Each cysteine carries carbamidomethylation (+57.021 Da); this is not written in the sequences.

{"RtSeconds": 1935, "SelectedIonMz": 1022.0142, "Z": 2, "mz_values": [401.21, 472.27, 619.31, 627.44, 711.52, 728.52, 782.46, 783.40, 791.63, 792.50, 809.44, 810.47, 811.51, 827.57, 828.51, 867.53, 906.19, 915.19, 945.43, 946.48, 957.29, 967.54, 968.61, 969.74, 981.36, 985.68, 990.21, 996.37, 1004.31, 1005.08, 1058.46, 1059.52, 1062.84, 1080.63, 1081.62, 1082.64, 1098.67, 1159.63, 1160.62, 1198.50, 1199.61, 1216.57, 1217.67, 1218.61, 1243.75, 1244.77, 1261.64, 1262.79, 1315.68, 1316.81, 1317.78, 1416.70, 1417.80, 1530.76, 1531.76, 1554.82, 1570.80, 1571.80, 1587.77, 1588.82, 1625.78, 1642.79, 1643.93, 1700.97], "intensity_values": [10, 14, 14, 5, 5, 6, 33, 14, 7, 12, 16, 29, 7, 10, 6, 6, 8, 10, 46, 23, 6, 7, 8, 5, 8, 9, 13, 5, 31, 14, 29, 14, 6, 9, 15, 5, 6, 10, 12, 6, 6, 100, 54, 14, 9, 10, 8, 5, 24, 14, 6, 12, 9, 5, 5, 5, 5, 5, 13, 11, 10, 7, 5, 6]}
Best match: LTQLGNTVGTLYYM[+15.9949]APER
Match confidence: high, 99%
Chemical formula: C90H143N23O29S | Theoretical neutral mass: 2042.0143 Da | Precursor mass error: -0.2 ppm | Intensity explained: 82% | Neutral mass: 2042.014 Da
Fragment ions: [(1216.57, "y10"), (1217.67, "y10 M+1"), (945.43, "y7"), (782.46, "y6"), (1058.46, "y8"), (810.47, "b8-NH3"), (1315.68, "y11"), (946.48, "y7 M+1"), (809.44, "b8-H2O"), (1081.62, "b11-NH3"), (1059.52, "y8 M+1"), (1316.81, "y11 M+1"), (472.27, "y4"), (619.31, "y5"), (783.40, "y6 M+1"), (1587.77, "y14"), (1416.70, "y12"), (1588.82, "y14 M+1"), (827.57, "b8"), (1244.77, "b12-NH3"), (401.21, "y3"), (1159.63, "y9"), (1625.78, "b15-NH3"), (915.19, "y16++"), (985.68, "b10"), (1243.75, "b12-H2O"), (1080.63, "b11-H2O"), (1417.80, "y12 M+1"), (1261.64, "b12"), (968.61, "b10-NH3"), (811.51, "b8-NH3 M+1"), (967.54, "b10-H2O"), (1642.79, "b15"), (728.52, "b7"), (1098.67, "b11"), (828.51, "b8 M+1"), (867.53, "b9-NH3"), (1198.50, "y10-H2O"), (1700.97, "y15"), (1554.82, "b14-NH3"), (711.52, "b7-NH3"), (1531.76, "y13 M+1"), (1570.80, "y14-NH3"), (627.44, "b6"), (1530.76, "y13"), (1571.80, "b14"), (1082.64, "b11-NH3 M+1"), (1262.79, "b12 M+1"), (969.74, "b10-NH3 M+1"), (1643.93, "b15 M+1")]

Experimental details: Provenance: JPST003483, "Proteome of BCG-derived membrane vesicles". organism=Mycobacterium tuberculosis variant bovis BCG. Conditions of this sample: strain: BCG; material: membrane vesicles; extract: SDS-PAGE in-gel tryptic digest. The enzyme used for digestion was trypsin. MS instrument: LTQ Orbitrap Velos Pro. Fragment tolerance: 0.5 m/z.